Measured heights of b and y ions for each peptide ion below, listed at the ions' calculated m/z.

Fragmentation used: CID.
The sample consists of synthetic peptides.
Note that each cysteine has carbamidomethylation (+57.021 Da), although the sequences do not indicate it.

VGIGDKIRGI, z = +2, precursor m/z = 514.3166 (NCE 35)
157.097(100) <b2>
270.181(500) <b3>
285.666(300) <b6^2+>
293.705(400) <y5^2+>
327.203(400) <b4>
342.208(300) <b7^2+>
345.224(1500) <y3>
351.219(300) <y6^2+>
379.730(3701) <y7^2+>
420.259(2800) <b8^2+>
436.272(8198) <y8^2+>
442.230(1700) <b5>
448.769(1899) <b9^2+>
458.309(4800) <y4>
464.782(10000) <y9^2+>
570.325(500) <b6>
586.404(3999) <y5>
683.409(800) <b7>
701.430(1600) <y6>
758.452(5801) <y7>
871.536(500) <y8>
896.531(600) <b9>
928.557(400) <y9>

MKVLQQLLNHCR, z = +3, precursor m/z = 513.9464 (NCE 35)
175.119(300) <y1>
236.651(200) <b4^2+>
260.143(1200) <b2>
293.629(200) <y4^2+>
300.681(100) <b5^2+>
335.150(400) <y2>
350.171(100) <y5^2+>
359.211(800) <b3>
406.713(800) <y6^2+>
421.252(400) <b7^2+>
470.743(1600) <y7^2+>
472.209(800) <y3>
477.794(700) <b8^2+>
534.815(400) <b9^2+>
586.251(1600) <y4>
591.314(3899) <y9^2+>
600.354(400) <b5>
603.345(300) <b10^2+>
640.848(10000) <y10^2+>
683.360(200) <b11^2+>
699.336(800) <y5>
704.896(2400) <y11^2+>
728.412(300) <b6>
812.420(400) <y6>
841.496(300) <b7>
940.478(200) <y7>

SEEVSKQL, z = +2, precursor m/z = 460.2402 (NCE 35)
132.102(700) <y1>
217.082(7002) <b2>
260.160(3501) <y2>
287.682(200) <y5^2+>
330.664(300) <b6^2+>
346.124(4500) <b3>
352.203(600) <y6^2+>
388.255(1899) <y3>
394.693(7900) <b7^2+>
416.724(1300) <y7^2+>
445.193(6401) <b4>
475.287(6899) <y4>
532.225(2200) <b5>
574.356(5498) <y5>
660.320(6201) <b6>
703.398(10000) <y6>
788.378(8198) <b7>

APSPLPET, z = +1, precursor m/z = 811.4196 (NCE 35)
256.129(200) <b3>
346.161(9399) <y3>
353.182(200) <b4>
459.245(700) <y4>
466.266(6802) <b5>
556.298(10000) <y5>
563.319(300) <b6>
643.330(3401) <y6>
692.361(3999) <b7>
740.383(1200) <y7>

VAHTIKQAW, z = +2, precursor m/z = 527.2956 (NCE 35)
205.097(1400) <y1>
276.134(900) <y2>
308.172(1300) <b3>
389.732(200) <b7^2+>
404.193(300) <y3>
409.219(1000) <b4>
425.251(2700) <b8^2+>
442.243(10000) <y7^2+>
477.761(1200) <y8^2+>
532.288(500) <y4>
645.372(1500) <y5>
650.398(300) <b6>
746.420(2700) <y6>
778.457(800) <b7>
849.494(2400) <b8>
883.478(400) <y7>

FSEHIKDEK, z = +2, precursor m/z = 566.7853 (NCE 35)
235.108(200) <b2>
251.108(100) <b4^2+>
276.155(4099) <y2>
307.650(100) <b5^2+>
364.150(300) <b3>
385.214(600) <y6^2+>
391.182(1100) <y3>
429.211(100) <b7^2+>
449.735(900) <y7^2+>
493.733(1500) <b8^2+>
501.209(1300) <b4>
519.277(1400) <y4>
614.293(2800) <b5>
632.361(1200) <y5>
742.388(900) <b6>
769.420(1400) <y6>
857.415(10000) <b7>
898.463(600) <y7>
985.495(400) <y8>
986.458(2200) <b8>

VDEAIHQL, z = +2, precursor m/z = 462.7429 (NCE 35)
215.103(3999) <b2>
260.160(400) <y2>
344.145(1500) <b3>
355.695(300) <y6^2+>
397.219(10000) <y3>
413.209(200) <y7^2+>
415.182(2300) <b4>
510.303(5000) <y4>
528.266(2800) <b5>
581.341(3401) <y5>
665.325(600) <b6>
710.383(7100) <y6>
793.384(500) <b7>
825.410(1801) <y7>

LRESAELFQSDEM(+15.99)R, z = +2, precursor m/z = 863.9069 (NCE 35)
451.197(2856) <y3>
686.347(2856) <b6>
799.431(5713) <b7>
1041.467(1428) <y8>
1276.617(10000) <b11>
1405.659(4285) <b12>

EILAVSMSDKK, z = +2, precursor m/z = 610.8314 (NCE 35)
243.134(1200) <b2>
275.208(2400) <y2>
348.173(100) <y6^2+>
356.218(1200) <b3>
390.235(300) <y3>
397.707(400) <y7^2+>
427.255(1300) <b4>
433.226(800) <y8^2+>
477.267(900) <y4>
489.768(5601) <y9^2+>
526.324(1000) <b5>
537.779(500) <b10^2+>
546.310(1500) <y10^2+>
695.339(10000) <y6>
744.396(500) <b7>
794.408(6299) <y7>
831.428(400) <b8>
865.445(5200) <y8>
946.455(1600) <b9>
978.529(3799) <y9>
1074.550(700) <b10>
1091.613(300) <y10>

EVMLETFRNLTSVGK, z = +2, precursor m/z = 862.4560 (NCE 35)
303.203(2094) <y3>
360.159(1628) <b3>
390.235(4651) <y4>
473.243(1163) <b4>
491.282(4187) <y5>
503.755(465) <b8^2+>
560.776(1163) <b9^2+>
561.817(1163) <y10^2+>
602.285(930) <b5>
604.366(2094) <y6>
617.318(2094) <b10^2+>
626.338(1395) <y11^2+>
667.842(1163) <b11^2+>
682.880(2094) <y12^2+>
703.333(1628) <b6>
711.358(465) <b12^2+>
718.409(2559) <y7>
748.401(8604) <y13^2+>
760.893(1163) <b13^2+>
789.403(930) <b14^2+>
797.935(2559) <y14^2+>
850.401(465) <b7>
874.510(2559) <y8>
1006.503(3257) <b8>
1021.579(3489) <y9>
1120.546(2791) <b9>
1122.627(7905) <y10>
1233.630(6978) <b10>
1251.669(5581) <y11>
1334.677(6045) <b11>
1364.753(2094) <y12>
1421.709(3721) <b12>
1495.794(1163) <y13>
1520.778(10000) <b13>
1577.799(3257) <b14>